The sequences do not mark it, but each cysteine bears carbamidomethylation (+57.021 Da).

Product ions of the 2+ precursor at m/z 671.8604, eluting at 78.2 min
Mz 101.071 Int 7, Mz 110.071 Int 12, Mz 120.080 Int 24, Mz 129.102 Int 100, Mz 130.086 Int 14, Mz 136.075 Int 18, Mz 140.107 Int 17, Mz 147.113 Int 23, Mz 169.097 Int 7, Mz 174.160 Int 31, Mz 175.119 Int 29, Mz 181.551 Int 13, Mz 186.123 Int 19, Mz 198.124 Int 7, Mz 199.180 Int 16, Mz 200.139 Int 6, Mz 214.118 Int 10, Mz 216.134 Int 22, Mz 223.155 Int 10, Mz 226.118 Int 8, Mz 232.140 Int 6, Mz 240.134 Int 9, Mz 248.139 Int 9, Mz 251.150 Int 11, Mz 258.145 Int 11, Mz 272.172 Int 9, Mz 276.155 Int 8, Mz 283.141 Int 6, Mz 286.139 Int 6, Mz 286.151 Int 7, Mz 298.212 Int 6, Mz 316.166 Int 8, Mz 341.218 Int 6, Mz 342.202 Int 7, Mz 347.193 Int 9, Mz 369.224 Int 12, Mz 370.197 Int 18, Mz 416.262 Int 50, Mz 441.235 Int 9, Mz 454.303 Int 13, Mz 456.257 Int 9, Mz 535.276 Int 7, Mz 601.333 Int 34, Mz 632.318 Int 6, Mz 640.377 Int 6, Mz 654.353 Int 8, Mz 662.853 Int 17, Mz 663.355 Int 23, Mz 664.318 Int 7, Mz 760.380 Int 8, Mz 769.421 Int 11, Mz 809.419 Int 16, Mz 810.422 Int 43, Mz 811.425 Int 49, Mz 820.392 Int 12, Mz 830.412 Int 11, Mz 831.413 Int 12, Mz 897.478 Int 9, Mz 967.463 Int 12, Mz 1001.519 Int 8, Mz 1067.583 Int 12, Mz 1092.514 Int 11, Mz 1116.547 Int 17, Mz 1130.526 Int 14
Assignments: y1 at 175.119, F immonium at 120.080, p-H2O 2+ 13C at 663.355, p-H2O 2+ at 662.853, y3 at 369.224, y9 at 1067.583, y6 at 769.421, y2 at 272.172, y4 at 456.257, y7 at 897.478, a2 at 248.139, a1 at 101.071, y5 at 640.377
Match: QFGLQEK[Propionyl]SPPR - 75%
Measured neutral mass: 1341.706 Da

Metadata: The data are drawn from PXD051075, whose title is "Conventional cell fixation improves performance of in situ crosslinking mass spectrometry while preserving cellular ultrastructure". The study covers Escherichia coli and Homo sapiens. Recorded for this sample: strain: A549; material: cells; treatment: 4% formaldehyde fixation; dose: 1 mM labeling reagent; time: 30 min labeling; medium: Ham's F-12K with 10% FBS. Protein cleavage by trypsin. Mass spectrometer Orbitrap Eclipse, fragmentation HCD.